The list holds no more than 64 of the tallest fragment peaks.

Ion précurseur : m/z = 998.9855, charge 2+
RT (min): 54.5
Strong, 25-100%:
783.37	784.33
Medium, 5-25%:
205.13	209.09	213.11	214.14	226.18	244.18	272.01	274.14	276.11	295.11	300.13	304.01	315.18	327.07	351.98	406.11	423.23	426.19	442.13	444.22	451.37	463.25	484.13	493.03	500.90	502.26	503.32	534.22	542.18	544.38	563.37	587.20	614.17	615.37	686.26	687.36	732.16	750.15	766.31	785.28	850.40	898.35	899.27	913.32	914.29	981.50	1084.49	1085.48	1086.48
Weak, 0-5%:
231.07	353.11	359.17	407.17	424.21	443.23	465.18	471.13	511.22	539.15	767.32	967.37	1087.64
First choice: GLEFM(ox)GVYWDPALNNVR
Confidence in the match: confident, 99%
Other contenders: -
Formula: C91H133N23O26S
Mass error: +2.6 ppm
Bonds covered: 7 of 16
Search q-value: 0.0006
Source protein: Acetate kinase (ackA, P37877)
Species: Bacillus subtilis
Observed mass: 1995.956 Da
Order not fixed by the main ion series: G1-E3, F4-Y8, A12-L13, V16-R17
Peak labels: a3 272.01; y2 274.14; b3 300.13; y4-H2O 484.13; y4 502.26; y6 686.26; y7-NH3 766.31; y7-NH3 iso1 767.32; y7 783.37; y7 iso1 784.33; y8 898.35; b8 913.32; y9 1084.49

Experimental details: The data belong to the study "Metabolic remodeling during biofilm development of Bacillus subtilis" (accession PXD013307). Sample source (organism): Bacillus subtilis subsp. subtilis NCIB 3610 = ATCC 6051 = DSM 10. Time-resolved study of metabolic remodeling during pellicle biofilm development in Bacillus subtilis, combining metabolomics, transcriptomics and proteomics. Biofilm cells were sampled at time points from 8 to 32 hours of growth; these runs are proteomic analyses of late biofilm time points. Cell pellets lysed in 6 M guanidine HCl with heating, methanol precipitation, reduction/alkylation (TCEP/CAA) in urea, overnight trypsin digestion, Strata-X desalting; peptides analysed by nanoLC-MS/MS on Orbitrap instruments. The sample: strain: NCIB 3610; material: pellicle biofilm cells; time: 28 h. Cleaved with trypsin. The spectra were recorded with HCD fragmentation. Expect fragment mass errors of up to 0.5 m/z.